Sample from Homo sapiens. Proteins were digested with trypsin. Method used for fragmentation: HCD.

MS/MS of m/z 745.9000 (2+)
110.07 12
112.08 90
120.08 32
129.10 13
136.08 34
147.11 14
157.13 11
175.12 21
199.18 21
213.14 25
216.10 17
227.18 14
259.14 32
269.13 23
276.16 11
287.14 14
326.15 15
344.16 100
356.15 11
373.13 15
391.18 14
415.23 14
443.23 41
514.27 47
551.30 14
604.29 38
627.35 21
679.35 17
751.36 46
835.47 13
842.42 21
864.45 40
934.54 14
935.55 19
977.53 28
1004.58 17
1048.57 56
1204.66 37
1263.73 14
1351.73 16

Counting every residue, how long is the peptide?
Length: 14 residues.

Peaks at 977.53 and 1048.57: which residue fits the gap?
The residue matching the gap of 71.04 is alanine (A), residue mass 71.04.

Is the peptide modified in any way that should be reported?
Yes. On the peptide: acetylation on the N-terminus.

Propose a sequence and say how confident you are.
(+42.01)-PFGVALLFGGVDEK (99%)

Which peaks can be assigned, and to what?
{"a1": 112.08, "F immonium": 120.08, "y1-H2O": 129.10, "y1": 147.11, "internal LL-CO": 199.18, "internal LL": 227.18, "a2": 259.14, "b2-H2O": 269.13, "y2": 276.16, "b2": 287.14, "b3-H2O": 326.15, "b3": 344.16, "y3": 391.18, "a4": 415.23, "b4": 443.23, "b5": 514.27, "y6": 604.29, "b6": 627.35, "y7": 751.36, "y8": 864.45, "y9": 977.53, "y10": 1048.57, "y12": 1204.66, "y13": 1351.73}

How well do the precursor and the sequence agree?
The deviation from the calculated m/z of 745.8981 is +2.5 ppm.

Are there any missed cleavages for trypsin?
No site was missed.

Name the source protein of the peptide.
Proteasome subunit alpha type-5 (PSMA5, P28066), residues 136 to 149.

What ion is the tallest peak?
The ion observed at m/z 344.16 is b3. It represents the first 3 residues (PFG), charge 1+.